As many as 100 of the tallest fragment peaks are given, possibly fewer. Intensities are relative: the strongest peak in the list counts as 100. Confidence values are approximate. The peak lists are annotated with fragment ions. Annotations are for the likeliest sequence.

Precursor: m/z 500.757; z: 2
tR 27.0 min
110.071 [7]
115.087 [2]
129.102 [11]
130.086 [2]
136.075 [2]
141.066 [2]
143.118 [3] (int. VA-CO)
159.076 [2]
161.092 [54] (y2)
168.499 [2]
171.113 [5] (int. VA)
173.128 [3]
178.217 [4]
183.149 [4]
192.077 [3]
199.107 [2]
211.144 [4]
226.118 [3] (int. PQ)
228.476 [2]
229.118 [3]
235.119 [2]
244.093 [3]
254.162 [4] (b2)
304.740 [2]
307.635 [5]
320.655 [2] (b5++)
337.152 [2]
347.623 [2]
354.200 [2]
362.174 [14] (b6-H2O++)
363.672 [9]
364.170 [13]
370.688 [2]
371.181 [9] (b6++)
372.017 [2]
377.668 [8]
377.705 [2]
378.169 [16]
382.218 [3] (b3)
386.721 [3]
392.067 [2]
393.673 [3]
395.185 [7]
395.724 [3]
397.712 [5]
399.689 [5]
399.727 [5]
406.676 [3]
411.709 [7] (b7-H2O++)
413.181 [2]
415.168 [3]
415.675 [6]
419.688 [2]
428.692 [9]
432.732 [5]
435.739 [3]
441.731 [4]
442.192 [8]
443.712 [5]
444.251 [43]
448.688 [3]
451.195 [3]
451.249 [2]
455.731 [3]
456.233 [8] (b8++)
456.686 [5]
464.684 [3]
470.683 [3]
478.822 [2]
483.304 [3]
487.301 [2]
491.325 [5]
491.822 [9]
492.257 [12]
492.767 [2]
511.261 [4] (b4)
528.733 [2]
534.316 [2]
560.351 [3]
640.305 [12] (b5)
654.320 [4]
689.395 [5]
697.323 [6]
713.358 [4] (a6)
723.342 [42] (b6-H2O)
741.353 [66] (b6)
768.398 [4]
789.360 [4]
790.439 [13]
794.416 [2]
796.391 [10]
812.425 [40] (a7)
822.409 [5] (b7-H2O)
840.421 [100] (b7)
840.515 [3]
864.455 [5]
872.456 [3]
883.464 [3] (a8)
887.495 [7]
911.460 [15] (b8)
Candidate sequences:
* RPQEETVAA (almost certain)
Molecular formula: C41H69N13O16 | Calculated mass: 999.4985 Da | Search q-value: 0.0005

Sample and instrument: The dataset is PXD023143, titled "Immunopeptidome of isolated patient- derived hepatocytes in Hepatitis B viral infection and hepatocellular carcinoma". The sample derives from Homo sapiens. Experimental condition: extract: HLA-I bound peptides (immunoprecipitation). Keep in mind that nobody digested this sample with a protease before measuring it. Instrument: Orbitrap Fusion Lumos (fragmentation by HCD).